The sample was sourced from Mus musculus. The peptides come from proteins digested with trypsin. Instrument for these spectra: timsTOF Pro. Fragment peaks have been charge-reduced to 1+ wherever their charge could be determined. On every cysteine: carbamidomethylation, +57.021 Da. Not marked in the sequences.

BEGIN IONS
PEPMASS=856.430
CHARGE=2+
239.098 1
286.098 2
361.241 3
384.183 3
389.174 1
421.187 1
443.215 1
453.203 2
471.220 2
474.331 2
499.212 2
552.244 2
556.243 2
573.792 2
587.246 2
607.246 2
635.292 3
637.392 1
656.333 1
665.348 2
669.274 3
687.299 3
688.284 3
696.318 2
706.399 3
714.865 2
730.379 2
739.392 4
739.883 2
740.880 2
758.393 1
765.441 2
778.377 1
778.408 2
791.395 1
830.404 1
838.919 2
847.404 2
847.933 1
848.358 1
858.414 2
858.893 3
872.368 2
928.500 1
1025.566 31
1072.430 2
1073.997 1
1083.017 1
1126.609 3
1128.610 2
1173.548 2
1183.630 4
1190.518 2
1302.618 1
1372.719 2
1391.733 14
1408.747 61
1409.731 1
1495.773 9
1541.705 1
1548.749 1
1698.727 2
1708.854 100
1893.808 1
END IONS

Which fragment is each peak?
b3-H2O (286.098); y3 (361.241); int(PQGT) (384.183); y4 (474.331); int(PYQY) (552.244); y5 (637.392); b7-H2O (669.274); b7 (687.299); y13-H2O^2 (739.392); y13-NH3^2 (739.883); y6 (765.441); int(PYQYIL) (778.408); parent-NH3^2 (847.933); y7 (928.500); y8 (1025.566); y9 (1126.609); y10 (1183.630); y12-NH3 (1391.733); y12 (1408.747); y13 (1495.773); b14-NH3 (1548.749)

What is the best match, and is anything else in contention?
#1 DTSPQGTPYQYILTK (confidence 0.99)

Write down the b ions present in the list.
b7.

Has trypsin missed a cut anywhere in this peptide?
Count: 0.

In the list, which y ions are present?
y3, y4, y5, y6, y7, y8, y9, y10, y12 and y13.